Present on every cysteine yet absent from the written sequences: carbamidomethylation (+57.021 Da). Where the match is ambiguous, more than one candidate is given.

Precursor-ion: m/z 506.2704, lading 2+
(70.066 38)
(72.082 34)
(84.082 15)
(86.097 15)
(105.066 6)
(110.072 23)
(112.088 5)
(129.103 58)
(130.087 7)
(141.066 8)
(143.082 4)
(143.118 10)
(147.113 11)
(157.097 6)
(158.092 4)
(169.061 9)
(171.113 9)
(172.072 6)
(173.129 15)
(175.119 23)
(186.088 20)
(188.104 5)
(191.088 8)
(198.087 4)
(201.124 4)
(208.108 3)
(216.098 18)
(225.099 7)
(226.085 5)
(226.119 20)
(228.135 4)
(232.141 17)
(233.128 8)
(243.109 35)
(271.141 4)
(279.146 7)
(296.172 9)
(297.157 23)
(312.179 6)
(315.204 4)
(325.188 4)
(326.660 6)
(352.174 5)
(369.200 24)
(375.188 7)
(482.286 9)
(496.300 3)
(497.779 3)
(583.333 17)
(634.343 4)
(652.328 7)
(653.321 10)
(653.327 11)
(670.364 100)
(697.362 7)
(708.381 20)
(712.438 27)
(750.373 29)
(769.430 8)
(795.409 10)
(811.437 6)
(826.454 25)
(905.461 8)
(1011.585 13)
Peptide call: ANGVSTLHGR (confidence 0.99)
Modified residues: none; Formula: C41H70N16O14; Theoretical neutral mass: 1010.5257 Da; Matched intensity: 52%; Backbone bonds with an ion: 8 of 9; Protein: glycogen phosphorylase (malP, A0ABY3YXX4); Position in protein: 398-407; Taxon: Streptomyces rimosus
Annotation: imm(V) 72.08, imm(L/I) 86.10, imm(H) 110.07, imm(R-NH3) 112.09, GV-CO internal 129.10, GV internal 157.10, a2 158.09, b2-NH3 169.06, NG internal 172.07, y1 175.12, b2 186.09, b3-H2O 225.10, b3-NH3 226.09, y2 232.14, b3 243.11, NGV internal 271.14, y3-NH3 352.17, y3 369.20, y4 482.29, y5 583.33, y6 670.36, y7 769.43, y8 826.45

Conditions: Source organism: Streptomyces rimosus subsp. rimosus. The sample: material: cells. The protease used was trypsin. Note that the instrument was Q Exactive HF. Processing: isotope clusters collapsed and converted to charge 1; other peaks left as measured.